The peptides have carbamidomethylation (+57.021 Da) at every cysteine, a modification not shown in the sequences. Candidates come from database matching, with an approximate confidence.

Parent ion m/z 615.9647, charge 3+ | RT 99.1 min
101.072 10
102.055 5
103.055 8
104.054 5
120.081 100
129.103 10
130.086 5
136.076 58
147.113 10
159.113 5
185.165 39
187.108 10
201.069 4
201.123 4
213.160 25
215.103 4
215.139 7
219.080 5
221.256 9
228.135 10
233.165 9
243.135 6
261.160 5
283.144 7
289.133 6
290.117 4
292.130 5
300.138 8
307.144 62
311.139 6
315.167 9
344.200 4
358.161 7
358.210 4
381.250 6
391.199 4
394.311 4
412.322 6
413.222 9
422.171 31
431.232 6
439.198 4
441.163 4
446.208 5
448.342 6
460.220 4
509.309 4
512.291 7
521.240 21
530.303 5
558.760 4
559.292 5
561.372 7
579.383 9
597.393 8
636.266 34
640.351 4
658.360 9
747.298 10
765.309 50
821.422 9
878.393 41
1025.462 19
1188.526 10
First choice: VLMSVQYFLEDVDCK, very high
Formula: C82H128N18O26S2 | Bond coverage: 13 of 14 | Protein: Protein kinase C delta type (PRKCD, Q05655) | Location: 114-128 | Species: Homo sapiens | Residues whose order the peaks leave open: V1-L2
Annotated peaks: 120.08: imm(F) | 307.14: y2 | 136.08: imm(Y) | 765.31: y6 | 878.39: y7 | 185.17: a2 | 636.27: y5 | 422.17: y3 | 213.16: b2 | 521.24: y4 | 1025.46: y8 | 747.30: y6-H2O | 1188.53: y9 | 101.07: imm(Q) | 147.11: y1 | 129.10: y1-H2O | 228.14: internal-VQ | 187.11: internal-SV | 315.17: internal-SVQ | 413.22: b4-H2O | 658.36: b6 | 233.17: internal-FL-CO | 821.42: b7 | 215.14: internal-LE-CO | 283.14: internal-YF-CO | 512.29: b5-H2O | 358.16: internal-LED | 311.14: internal-YF | 431.23: b4 | 289.13: y2-H2O | 243.14: internal-LE | 159.11: internal-SV-CO | 261.16: internal-FL | 102.06: imm(E) | 219.08: internal-MS | 104.05: imm(M) | 130.09: y1-NH3 | 446.21: internal-MSVQ | 292.13: internal-QY | 530.30: b5 | 640.35: b6-H2O | 391.20: internal-VQY | 290.12: y2-NH3 | 344.20: b3 | 201.07: internal-MS-H2O | 215.10: internal-DV | 439.20: internal-QYF

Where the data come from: The sample was sourced from Homo sapiens. Sample details: material: kidney tissue; method: LC-MS/MS, Q Exactive HF. The digesting enzyme was trypsin. Fragmentation mode: HCD.